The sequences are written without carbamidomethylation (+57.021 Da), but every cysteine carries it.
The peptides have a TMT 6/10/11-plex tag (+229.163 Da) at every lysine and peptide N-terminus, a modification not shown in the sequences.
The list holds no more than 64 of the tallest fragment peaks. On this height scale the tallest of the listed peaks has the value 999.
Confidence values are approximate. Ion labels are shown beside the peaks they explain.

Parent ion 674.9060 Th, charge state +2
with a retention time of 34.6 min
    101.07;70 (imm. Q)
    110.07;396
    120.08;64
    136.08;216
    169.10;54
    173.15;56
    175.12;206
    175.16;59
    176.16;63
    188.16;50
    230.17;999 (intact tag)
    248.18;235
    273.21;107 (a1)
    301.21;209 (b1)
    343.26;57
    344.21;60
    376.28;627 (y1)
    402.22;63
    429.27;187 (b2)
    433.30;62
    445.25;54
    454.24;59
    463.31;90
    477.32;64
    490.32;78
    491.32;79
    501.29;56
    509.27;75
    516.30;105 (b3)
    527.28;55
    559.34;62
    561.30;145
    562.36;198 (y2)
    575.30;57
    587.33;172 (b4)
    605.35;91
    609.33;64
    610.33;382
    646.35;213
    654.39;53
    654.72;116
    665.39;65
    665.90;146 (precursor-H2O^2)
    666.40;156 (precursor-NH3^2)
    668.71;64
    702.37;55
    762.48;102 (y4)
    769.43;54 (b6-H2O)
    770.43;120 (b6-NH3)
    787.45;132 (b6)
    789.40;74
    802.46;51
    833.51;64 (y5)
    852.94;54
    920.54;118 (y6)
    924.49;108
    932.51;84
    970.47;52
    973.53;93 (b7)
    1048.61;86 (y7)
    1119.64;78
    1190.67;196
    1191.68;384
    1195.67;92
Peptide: AQSASLWK
Est. probability: 0.99
Also possible: -
Formula: C56[13C]8H103N13[15N]2O16 | Theoretical neutral mass: 1347.7916 Da | Mass error: +4.3 ppm | Protein match: Integrator complex subunit 9 (Ints9, A0A8I6A9P4) | Location: 178-185 | Taxon: Rattus norvegicus | Residues the ladder does not order: S5-L6

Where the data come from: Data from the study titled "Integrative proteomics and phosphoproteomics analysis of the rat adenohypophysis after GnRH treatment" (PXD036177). The analysed material came from Rattus norvegicus. Conditions of this sample: material: adenohypophysis; multiplexed conditions: negative control and GnRH (gonadorelin) treated. For digestion, trypsin was used. Instrument: Q Exactive HF, HCD.